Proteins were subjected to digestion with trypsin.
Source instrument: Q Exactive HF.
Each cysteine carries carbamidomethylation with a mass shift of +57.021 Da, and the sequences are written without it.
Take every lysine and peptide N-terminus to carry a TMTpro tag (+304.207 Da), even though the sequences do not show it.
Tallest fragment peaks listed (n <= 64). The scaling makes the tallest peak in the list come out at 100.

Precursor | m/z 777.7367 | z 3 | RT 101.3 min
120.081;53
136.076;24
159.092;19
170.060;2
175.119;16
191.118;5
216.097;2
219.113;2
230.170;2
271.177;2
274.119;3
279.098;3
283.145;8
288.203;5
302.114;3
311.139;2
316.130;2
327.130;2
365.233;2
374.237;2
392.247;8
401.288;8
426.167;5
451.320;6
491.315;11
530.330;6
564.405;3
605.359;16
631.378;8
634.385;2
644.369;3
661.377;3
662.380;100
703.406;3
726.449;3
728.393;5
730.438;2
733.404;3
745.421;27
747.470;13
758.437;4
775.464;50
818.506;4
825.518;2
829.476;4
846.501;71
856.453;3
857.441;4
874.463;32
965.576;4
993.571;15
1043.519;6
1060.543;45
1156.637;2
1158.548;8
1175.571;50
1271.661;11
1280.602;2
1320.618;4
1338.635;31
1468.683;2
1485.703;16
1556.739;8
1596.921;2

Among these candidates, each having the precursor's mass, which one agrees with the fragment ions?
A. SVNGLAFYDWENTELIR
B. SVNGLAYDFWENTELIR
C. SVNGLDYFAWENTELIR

A. Matched b and y ions per candidate: 21 for A, 17 for B and 15 for C.

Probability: 0.99
Annotated peaks: 120.081 is imm F, 136.076 is imm Y, 159.092 is imm W, 175.119 is y1, 191.118 is int(AF-28), 216.097 is int(NT), 219.113 is int(AF), 271.177 is y2-17, 274.119 is int(DW-28), 279.098 is int(YD), 283.145 is int(FY-28), 288.203 is y2, 302.114 is int(DW), 311.139 is int(FY), 316.130 is int(WE), 392.247 is b1, 401.288 is y3, 426.167 is int(FYD), 491.315 is b2, 530.330 is y4, 605.359 is b3, 631.378 is y5, 634.385 is a4, 644.369 is b4-18, 662.380 is b4, 728.393 is y6-17, 745.421 is y6, 747.470 is a5, 758.437 is b5-17, 775.464 is b5, 818.506 is a6, 829.476 is b6-17, 846.501 is b6, 856.453 is y7-18, 857.441 is y7-17, 874.463 is y7, 965.576 is a7, 993.571 is b7, 1043.519 is y8-17, 1060.543 is y8, 1156.637 is b8, 1158.548 is y9-17, 1175.571 is y9, 1271.661 is b9, 1320.618 is y10-18, 1338.635 is y10, 1468.683 is y11-17, 1485.703 is y11, 1556.739 is y12